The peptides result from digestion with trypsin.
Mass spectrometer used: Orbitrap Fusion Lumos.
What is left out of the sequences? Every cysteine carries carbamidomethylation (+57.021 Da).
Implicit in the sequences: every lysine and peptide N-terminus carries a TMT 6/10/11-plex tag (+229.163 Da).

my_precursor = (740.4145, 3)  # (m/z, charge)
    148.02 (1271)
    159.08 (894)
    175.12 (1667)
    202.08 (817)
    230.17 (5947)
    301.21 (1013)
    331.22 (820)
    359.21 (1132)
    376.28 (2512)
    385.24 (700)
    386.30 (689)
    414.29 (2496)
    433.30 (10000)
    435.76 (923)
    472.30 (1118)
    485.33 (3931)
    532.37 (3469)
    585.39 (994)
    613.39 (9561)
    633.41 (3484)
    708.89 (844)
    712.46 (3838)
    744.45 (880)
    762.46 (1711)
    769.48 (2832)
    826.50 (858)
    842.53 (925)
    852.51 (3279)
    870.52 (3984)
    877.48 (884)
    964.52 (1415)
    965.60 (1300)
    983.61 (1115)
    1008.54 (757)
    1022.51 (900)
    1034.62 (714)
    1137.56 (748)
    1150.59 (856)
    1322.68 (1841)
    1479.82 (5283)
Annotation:
mz,ion
376.28,y1 +K
433.30,y2 +G
532.37,y3 +V
633.41,y4 +T
762.46,y5 +E
877.48,y6 +D
964.52,y7 +S
301.21,b1 +A
414.29,b2 +I
485.33,b3 +A
613.39,b4 +Q
712.46,b5 +V
769.48,b6 +G
870.52,b7 +T
983.61,b8 +I
744.45,y5-H2O
852.51,b7-H2O
965.60,b8-H2O
386.30,a2
585.39,a4
842.53,a7
159.08,internal-GT
202.08,internal-NS
230.17,tag ion
Leading candidate: AIAQVGTISANSDETVGK (confident, 99%)
Chemical formula: C89[13C]8H165N23[15N]2O33
Monoisotopic mass: 2218.2211 Da
Bonds covered: 15 of 17
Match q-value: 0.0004
Order taken from the database: S9-N11